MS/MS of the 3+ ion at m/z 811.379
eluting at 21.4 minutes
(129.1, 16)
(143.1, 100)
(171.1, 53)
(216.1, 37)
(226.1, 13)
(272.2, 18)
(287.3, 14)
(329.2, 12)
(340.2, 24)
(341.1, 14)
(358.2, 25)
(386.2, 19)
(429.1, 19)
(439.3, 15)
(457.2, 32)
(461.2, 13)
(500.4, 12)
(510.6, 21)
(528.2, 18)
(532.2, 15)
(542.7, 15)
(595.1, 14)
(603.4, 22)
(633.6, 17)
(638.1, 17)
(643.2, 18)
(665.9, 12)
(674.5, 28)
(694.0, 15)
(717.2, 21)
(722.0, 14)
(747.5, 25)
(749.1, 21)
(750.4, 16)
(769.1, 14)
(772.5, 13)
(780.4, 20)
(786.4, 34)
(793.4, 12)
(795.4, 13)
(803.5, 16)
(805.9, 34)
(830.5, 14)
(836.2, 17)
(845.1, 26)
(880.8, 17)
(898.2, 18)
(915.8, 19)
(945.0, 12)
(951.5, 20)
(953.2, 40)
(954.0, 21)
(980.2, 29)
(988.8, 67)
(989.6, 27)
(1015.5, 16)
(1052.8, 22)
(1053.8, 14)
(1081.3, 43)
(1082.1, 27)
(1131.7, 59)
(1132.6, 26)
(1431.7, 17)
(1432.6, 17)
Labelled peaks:
mz,ion
461.2,y5
532.2,y6
603.4,y7
674.5,y8
803.5,y9
1431.7,y15
780.4,y16(2+)
845.1,y17(2+)
953.2,y19(2+)
988.8,y20(2+)
1052.8,y22(2+)
1081.3,y23(2+)
1131.7,y24(2+)
171.1,b2
272.2,b3
329.2,b4
386.2,b5
457.2,b6
528.2,b7
915.8,b19(2+)
129.1,y2-18
439.3,b6-18
143.1,a2
786.4,b25(3+) or y9-17
1432.6,y15 13C
Possible identities: {"AVTGGAATDEKPSESNNEAAADKAAG": "secure"}
PTMs: none; Theoretical neutral mass: 2431.1099 Da; Bonds covered: 14 of 25; Protein match: Trigger factor (tig, A9W5F4); Cleavage: one end was not made by the enzyme

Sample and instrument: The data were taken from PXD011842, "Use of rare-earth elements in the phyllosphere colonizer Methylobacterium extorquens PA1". This sample is of Methylorubrum extorquens PA1 origin. Experimental condition: strain: PA1; material: bacterial cells. Digestion was done with trypsin. MS instrument: Orbitrap Fusion | fragmentation: HCD. The fragment scans are low resolution (about ±0.5 m/z).